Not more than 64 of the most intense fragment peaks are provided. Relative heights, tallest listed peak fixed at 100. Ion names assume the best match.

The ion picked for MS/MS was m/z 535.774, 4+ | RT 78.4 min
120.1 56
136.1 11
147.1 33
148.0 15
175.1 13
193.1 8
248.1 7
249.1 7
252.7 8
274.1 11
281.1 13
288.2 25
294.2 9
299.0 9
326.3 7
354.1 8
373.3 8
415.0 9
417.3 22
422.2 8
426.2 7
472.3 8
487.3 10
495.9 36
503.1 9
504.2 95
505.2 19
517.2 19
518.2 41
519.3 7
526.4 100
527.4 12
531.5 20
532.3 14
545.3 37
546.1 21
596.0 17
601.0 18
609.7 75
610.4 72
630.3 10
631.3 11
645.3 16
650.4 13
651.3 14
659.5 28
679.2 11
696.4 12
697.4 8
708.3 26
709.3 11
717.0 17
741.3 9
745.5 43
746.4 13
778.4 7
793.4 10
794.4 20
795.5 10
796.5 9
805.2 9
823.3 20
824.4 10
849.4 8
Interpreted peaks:
526.4  y9++
504.2  y4
609.7  b11++
120.1  imm F
745.5  b14++
545.3  b10++
495.9  b9++
659.5  b12++
708.3  y6
288.2  y2
417.3  y3
823.3  y7
531.5  prec-H2O++++
505.2  y4 isotope
717.0  b13++
651.3  y5
650.4  b6 or b12-H2O++
175.1  y1
709.3  y6 isotope
824.4  y7 isotope
294.2  b3
252.7  y4++
778.4  b7
248.1  b5++
Best match: VGHSIRQPDVEVDGFSELR
Match confidence: 0.70
Other candidates: VGQSIRHPDVEVDGFSELR (0.25)
The fragments do not clearly separate these candidates.

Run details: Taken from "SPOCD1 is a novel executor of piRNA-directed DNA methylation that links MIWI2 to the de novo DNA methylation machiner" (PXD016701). The sample comes from Mus musculus. Sample details: material: foetal testis; time: embryonic day 16.5; genotype: Spocd1 HA-tagged (Spocd1HA/+); treatment: benzonase; extract: anti-HA immunoprecipitation. The protease used was trypsin. MS instrument: Orbitrap Fusion Lumos | fragmentation: HCD. Expect fragment mass errors of up to 0.5 m/z.